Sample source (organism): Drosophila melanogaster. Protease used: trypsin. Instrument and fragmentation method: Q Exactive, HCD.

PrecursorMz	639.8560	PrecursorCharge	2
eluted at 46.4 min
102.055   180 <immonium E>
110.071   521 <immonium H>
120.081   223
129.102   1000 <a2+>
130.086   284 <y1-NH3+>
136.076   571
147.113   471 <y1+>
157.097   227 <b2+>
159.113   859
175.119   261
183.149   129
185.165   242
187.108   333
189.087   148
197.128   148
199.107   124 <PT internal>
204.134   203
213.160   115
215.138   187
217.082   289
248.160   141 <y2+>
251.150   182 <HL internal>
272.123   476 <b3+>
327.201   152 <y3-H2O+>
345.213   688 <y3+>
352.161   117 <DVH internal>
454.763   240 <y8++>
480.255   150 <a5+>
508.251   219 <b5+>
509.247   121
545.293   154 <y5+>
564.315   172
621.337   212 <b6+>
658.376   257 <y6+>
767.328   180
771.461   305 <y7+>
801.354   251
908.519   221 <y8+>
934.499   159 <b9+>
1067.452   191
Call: GVDVHLLAEPTK (very strong, 99%)
Mods: none
Formula: C57H95N15O18
Matched intensity: 58%
Cleavages seen: 9 of 11
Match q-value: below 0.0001
Observed mass: 1277.697 Da
Stretches of unproven order: G1-V2, A8-E9